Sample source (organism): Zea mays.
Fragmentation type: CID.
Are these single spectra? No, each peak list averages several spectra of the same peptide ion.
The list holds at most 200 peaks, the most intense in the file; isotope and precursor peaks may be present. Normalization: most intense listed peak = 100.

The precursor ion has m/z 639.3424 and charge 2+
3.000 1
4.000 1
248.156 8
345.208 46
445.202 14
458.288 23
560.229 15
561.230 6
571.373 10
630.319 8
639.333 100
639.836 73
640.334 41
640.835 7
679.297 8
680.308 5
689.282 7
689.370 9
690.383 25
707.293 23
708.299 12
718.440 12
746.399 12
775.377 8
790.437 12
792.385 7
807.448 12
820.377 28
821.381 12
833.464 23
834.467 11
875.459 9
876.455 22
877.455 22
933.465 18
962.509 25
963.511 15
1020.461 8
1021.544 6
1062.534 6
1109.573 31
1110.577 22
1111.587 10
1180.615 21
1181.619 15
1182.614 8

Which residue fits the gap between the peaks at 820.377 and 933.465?
The interval measures 113.088 and matches leucine or isoleucine (L/I), residue mass 113.084.

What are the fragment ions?
mz,ion
248.16,y2 +TK
345.21,y3 +P
458.29,y4 +L
571.37,y5 +I
718.44,y6 +F
833.46,y7 +D
962.51,y8 +E
1109.57,y9 +F
1180.62,y10 +A
445.20,b4
560.23,b5 +D
707.29,b6 +F
820.38,b7 +I
933.47,b8 +L
689.28,b6-H2O
679.30,a6
792.39,a7
639.33,p^2
561.23,b5 13C
639.84,p^2 13C
640.33,p^2 13C2
640.84,p^2 13C3
680.31,a6 13C
708.30,b6 13C
821.38,b7 13C
834.47,y7 13C
963.51,y8 13C
1110.58,y9 13C
1111.59,y9 13C2
1181.62,y10 13C
1182.61,y10 13C2

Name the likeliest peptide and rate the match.
PAFEDFILPTK 99%

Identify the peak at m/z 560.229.
The m/z 560.229 peak is b5, meaning the first 5 residues (PAFED), charge 1+.